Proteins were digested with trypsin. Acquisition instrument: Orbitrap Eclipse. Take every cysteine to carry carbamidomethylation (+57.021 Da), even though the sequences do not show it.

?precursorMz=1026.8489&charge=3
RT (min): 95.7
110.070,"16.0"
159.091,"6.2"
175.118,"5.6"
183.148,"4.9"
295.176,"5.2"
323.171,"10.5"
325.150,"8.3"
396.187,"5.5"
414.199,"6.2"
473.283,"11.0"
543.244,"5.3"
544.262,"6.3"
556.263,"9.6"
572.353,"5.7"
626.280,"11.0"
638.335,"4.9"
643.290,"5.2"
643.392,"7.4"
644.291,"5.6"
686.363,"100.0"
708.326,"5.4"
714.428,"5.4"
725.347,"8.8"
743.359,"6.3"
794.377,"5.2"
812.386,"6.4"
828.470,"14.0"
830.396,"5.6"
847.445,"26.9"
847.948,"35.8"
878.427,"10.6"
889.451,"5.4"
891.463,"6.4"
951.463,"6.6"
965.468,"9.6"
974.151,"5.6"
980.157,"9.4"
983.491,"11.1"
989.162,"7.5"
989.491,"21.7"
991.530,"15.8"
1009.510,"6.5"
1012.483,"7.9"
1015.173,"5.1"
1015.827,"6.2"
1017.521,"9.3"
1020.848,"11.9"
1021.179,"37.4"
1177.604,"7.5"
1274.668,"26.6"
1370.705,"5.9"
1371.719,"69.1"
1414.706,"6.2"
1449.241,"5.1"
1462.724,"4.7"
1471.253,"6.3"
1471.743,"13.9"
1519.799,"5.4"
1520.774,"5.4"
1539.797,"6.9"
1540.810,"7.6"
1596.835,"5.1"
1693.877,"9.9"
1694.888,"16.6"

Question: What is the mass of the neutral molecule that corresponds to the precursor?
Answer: It comes to 3077.525 Da, via (m/z − 1.00728) × 3.

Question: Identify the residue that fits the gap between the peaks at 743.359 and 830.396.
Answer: The spacing comes out at 87.037. That corresponds to serine (S), residue mass 87.032.

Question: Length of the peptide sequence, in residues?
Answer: Residue count: 30.

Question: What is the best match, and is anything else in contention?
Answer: EVNAETVSPIEESPGPAPPWYNAAVGAVAR
Match confidence: 99%

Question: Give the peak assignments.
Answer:
  159.091 immonium W
  175.118 y(1)
  323.171 internal PGPA
  325.150 b(3)-H2O
  396.187 b(4)-H2O
  414.199 b(4)
  473.283 y(5)
  543.244 b(5)
  556.263 internal PIEES
  572.353 y(6)
  626.280 b(6)-H2O
  643.392 y(7)
  644.291 b(6)
  686.363 y(13)++
  714.428 y(8)
  725.347 b(7)-H2O
  743.359 b(7)
  812.386 b(8)-H2O
  828.470 y(9)
  830.396 b(8)
  847.445 y(17)++
  847.948 y(17)++ isotope
  991.530 y(10)
  1020.848 prec-H2O+++
  1021.179 prec-NH3+++
  1177.604 y(11)
  1274.668 y(12)
  1371.719 y(13)
  1539.797 y(15)
  1540.810 y(15) isotope
  1596.835 y(16)
  1693.877 y(17)
  1694.888 y(17) isotope

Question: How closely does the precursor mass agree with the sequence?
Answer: The calculated m/z equals 1026.8438; accordingly, the error equals +5.0 ppm.